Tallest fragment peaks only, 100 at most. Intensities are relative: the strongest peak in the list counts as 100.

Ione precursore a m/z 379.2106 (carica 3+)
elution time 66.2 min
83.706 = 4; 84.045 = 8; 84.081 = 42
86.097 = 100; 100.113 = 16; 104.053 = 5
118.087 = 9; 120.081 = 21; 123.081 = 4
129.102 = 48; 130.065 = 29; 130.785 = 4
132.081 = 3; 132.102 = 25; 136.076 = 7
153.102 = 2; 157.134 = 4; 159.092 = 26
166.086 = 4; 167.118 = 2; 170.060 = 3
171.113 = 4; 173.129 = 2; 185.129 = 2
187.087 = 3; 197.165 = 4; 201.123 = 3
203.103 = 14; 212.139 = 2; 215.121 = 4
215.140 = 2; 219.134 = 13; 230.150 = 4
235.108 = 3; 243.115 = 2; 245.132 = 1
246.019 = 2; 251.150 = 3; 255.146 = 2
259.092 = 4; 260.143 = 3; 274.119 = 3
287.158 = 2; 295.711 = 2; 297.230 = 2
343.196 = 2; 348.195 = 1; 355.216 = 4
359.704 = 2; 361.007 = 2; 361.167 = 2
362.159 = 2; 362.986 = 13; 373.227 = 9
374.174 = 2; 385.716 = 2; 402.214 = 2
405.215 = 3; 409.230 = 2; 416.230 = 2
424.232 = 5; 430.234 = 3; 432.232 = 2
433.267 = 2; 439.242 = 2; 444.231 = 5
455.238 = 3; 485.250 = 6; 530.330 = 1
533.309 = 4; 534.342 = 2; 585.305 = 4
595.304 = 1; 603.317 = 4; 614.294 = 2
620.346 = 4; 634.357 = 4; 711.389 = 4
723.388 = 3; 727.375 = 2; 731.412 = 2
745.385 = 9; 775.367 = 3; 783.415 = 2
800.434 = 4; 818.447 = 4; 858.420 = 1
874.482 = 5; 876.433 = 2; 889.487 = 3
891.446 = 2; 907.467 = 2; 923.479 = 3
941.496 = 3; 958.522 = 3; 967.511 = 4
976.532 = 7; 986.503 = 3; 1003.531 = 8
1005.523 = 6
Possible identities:
1. KMLETKWSL [99%]
Mods: none
Mass error: -0.7 ppm
Intensity explained: 44%
Species: Homo sapiens
Precursor neutral mass: 1134.610 Da
Order not shown by the fragments: K1-M2
Ion assignments: 84.045 = E-H2O immonium, 84.081 = K-NH3 immonium, 86.097 = L/I immonium, 104.053 = M immonium, 132.102 = y1+, 159.092 = W immonium, 201.123 = y2-H2O+, 219.134 = y2+, 243.115 = b2-NH3+, 260.143 = b2+, 355.216 = b3-H2O+, 373.227 = b3+, 374.174 = internal MLE, 402.214 = internal KWS, 405.215 = y3+, 416.230 = internal TKW, 430.234 = y7-NH3++, 533.309 = y4+, 585.305 = b5-H2O+, 603.317 = b5+, 634.357 = y5+, 731.412 = b6+, 745.385 = y6-H2O+

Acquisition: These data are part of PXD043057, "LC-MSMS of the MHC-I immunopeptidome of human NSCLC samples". The sample was taken from Homo sapiens. Conditions of this sample: material: lung tumor tissue; clinical group: non-small cell lung carcinoma; extract: MHC class I immunoprecipitation (W6/32), eluted peptides. No digest: the peptides were measured without adding a protease. Note that the instrument was orbitrap.